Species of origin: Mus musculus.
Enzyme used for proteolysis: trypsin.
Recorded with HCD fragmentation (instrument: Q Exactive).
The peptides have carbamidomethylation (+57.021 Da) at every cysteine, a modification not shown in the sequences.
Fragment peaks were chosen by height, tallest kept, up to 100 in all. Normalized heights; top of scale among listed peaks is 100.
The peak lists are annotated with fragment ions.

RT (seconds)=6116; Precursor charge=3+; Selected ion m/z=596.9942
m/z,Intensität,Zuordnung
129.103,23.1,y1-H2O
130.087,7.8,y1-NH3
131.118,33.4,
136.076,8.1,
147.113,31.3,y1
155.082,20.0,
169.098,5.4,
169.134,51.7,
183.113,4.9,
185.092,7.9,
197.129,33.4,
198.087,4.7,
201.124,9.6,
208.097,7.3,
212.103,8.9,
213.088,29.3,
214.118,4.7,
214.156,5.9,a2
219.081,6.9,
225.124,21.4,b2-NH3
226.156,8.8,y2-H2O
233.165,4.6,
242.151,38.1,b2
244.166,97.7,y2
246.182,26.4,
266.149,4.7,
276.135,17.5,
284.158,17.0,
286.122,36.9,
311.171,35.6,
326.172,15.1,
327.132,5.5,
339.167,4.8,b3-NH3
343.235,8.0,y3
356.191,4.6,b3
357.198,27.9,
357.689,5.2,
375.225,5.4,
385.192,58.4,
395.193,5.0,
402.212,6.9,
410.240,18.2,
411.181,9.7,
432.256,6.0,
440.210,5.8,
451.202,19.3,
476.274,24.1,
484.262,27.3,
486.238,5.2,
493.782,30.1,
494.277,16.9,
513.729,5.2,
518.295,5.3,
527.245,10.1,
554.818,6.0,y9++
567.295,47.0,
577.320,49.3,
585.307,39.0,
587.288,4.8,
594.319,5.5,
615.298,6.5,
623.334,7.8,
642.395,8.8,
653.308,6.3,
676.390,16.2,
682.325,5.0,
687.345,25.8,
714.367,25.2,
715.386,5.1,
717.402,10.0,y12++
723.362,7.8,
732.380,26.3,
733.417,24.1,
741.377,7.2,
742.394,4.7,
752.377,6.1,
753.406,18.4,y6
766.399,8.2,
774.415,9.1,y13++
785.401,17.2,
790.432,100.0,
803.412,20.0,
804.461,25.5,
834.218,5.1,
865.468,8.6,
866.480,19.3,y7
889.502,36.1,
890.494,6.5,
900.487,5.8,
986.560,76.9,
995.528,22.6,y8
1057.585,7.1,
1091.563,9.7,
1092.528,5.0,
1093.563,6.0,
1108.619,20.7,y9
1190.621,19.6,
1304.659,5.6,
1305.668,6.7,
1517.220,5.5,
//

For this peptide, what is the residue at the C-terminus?
K, that is, lysine.

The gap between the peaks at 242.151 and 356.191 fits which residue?
Delta = 114.040; match: asparagine (N) (residue mass 114.043).

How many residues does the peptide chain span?
Residue count: 15.

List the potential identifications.
LQNPDLLELCHLVPK 98%
Probably co-isolated: PGMVVTFAPVNVTTEVK [z=3] - b2 155.082, y2 246.182, b3 286.122, y3 375.225, b4 385.192, y4 476.274, b5 484.262, y5 577.320, b6 585.307, y6 676.390, b7 732.380, y7 790.432, b8 803.412, y8 889.502, y10 1057.585